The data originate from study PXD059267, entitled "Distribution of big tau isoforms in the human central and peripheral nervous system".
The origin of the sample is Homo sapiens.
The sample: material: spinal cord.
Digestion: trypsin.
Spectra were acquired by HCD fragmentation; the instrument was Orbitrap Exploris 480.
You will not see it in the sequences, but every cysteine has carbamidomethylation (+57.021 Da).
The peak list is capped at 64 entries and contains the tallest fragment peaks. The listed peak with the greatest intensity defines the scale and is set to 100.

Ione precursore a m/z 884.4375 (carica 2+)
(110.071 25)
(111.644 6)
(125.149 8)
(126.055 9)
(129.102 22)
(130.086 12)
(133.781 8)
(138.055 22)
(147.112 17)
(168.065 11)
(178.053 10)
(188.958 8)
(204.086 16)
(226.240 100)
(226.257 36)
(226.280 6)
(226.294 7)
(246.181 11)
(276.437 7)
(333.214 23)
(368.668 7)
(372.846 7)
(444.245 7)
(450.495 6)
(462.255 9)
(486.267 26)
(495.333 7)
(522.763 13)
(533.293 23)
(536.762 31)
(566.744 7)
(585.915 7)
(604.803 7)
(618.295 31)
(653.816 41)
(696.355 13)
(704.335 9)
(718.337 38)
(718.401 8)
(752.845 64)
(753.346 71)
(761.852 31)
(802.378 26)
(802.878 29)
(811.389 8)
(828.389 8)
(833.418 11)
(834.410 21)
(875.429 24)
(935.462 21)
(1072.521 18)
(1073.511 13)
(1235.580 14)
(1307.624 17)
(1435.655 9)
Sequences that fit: {"(carb)-LKSNNYATHYAESVK": 0.85}
PTMs: carbamylation on the N-terminus; Calculated monoisotopic mass: 1766.8588 Da; Mass error: +1.0 ppm; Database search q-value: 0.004; Precursor neutral mass: 1766.860 Da; Order not fixed by the main ion series: L1-N4, N5-A7
Fragment matches:
immonium H	110.071
a(1)+	129.102
y(1)-NH3+	130.086
y(1)+	147.112
y(2)+	246.181
y(3)+	333.214
y(4)-H2O+	444.245
y(4)+	462.255
b(4)+	486.267
y(5)+	533.293
b(9)++	536.762
b(10)++	618.295
b(11)++	653.816
y(6)+	696.355
b(12)++	718.337
b(13)-H2O++	752.845
b(13)-NH3++	753.346
b(13)++	761.852
b(14)-H2O++	802.378
b(14)-NH3++	802.878
b(14)++	811.389
y(7)+	833.418
b(7)+	834.410
precursor-H2O++	875.429
b(8)+	935.462
b(9)+	1072.521
b(10)+	1235.580
b(12)+	1435.655